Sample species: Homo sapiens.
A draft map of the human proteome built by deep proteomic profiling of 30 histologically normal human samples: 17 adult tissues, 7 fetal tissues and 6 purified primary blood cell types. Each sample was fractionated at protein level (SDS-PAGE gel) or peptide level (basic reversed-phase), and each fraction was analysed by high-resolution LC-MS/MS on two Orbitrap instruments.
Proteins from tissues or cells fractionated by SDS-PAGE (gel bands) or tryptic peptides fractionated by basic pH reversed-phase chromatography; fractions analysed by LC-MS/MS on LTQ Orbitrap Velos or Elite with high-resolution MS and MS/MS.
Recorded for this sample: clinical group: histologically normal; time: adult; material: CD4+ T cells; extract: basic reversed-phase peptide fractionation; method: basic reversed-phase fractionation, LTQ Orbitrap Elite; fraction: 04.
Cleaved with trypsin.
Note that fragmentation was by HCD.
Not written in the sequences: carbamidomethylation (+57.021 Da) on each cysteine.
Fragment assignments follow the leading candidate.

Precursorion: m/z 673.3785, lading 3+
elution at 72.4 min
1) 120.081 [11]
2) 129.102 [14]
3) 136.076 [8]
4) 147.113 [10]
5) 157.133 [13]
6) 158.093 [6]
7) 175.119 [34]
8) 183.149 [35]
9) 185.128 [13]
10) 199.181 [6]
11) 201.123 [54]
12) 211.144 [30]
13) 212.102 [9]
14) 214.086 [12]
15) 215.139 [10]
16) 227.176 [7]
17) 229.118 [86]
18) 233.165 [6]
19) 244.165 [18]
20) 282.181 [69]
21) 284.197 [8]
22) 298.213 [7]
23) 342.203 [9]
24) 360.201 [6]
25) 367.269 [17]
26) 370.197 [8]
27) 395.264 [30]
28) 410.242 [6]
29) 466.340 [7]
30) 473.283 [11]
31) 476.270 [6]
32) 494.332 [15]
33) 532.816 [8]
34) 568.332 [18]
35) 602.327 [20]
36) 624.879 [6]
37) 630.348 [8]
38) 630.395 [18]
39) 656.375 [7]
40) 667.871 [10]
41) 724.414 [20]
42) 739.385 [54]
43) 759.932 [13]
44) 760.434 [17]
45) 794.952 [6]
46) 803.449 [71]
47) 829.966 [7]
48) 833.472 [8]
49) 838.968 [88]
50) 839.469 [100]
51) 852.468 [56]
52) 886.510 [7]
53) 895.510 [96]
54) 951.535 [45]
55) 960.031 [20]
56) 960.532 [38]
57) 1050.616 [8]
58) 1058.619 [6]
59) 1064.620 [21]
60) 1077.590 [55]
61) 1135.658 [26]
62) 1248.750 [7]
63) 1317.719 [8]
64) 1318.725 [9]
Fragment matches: [(175.12, "y1"), (833.47, "y7"), (1077.59, "y9"), (667.87, "y11++"), (724.41, "y12++"), (759.93, "y13++"), (803.45, "y14++"), (838.97, "y15++"), (895.51, "y16++"), (960.03, "y17++"), (229.12, "b2"), (342.20, "b3"), (158.09, "y1-NH3"), (360.20, "y6-NH3++"), (1317.72, "y11-NH3"), (829.97, "y15-H2O++"), (886.51, "y16-H2O++"), (201.12, "a2"), (157.13, "internal IA-CO"), (185.13, "internal IA"), (215.14, "internal IT"), (120.08, "immonium F"), (760.43, "y13++ M+1"), (839.47, "y15++ M+1"), (960.53, "y17++ M+1"), (1318.73, "y11-NH3 M+1")]
Interpretation: VEIASAITRPFPFLMGLR, probability 99%
Modified residues: none
Chemical formula: C94H152N24O23S
Calculated mass: 2017.1183 Da
Precursor error: -2.3 ppm
Bonds covered: 10 of 17
Protein match: Nuclear body protein SP140 (SP140, Q13342)
Position in protein: 51-68
Taxon: Homo sapiens
Order not fixed by the main ion series: T8-R9, P10-F11, P12-L17
Probable co-eluting peptide: PLALVLHELGAGR [z=2] - b2 211.14, b3 282.18, b4 395.26, y5 473.28, b5 494.33, y6 602.33, y7 739.39, y8 852.47, y9 951.54, y10 1064.62, y11 1135.66